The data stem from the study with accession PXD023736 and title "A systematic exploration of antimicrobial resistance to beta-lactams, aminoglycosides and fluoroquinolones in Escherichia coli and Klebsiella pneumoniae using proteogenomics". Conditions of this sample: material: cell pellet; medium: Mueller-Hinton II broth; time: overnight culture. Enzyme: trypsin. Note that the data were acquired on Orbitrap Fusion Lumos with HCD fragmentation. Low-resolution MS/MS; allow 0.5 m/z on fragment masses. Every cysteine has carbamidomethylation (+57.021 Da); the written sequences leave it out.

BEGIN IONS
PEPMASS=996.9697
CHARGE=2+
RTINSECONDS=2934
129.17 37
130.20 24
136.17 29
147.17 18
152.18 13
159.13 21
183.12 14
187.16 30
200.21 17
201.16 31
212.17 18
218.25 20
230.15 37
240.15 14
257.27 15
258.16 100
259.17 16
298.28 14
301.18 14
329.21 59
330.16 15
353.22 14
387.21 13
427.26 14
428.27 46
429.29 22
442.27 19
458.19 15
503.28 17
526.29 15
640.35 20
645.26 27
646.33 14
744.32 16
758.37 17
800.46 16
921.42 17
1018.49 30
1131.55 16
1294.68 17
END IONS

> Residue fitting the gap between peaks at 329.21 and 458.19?
The step is 128.98; glutamate (E) has residue mass 129.04 and matches it.

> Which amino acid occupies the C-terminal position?
The residue is lysine (K).

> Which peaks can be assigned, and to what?
147.17	y1
503.28	y4
640.35	y5
800.46	y6
1018.49	y8
1131.55	y9
1294.68	y10
258.16	b2
329.21	b3
458.19	b4
129.17	y1-H2O
257.27	y2-H2O
240.15	b2-H2O
230.15	a2
301.18	a3
136.17	imm(Y)
159.13	imm(W)

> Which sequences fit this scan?
#1 AWAEQLYLSMCHEVQK: secure

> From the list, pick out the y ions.
y1, y4, y5, y6, y8, y9 and y10.

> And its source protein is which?
Biosynthetic arginine decarboxylase (speA, Q8XCX9), residues 446 to 461.

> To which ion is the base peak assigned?
It is b2 at m/z 258.16: the first 2 residues (AW), charge 1+.

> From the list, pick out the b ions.
b2, b3 and b4.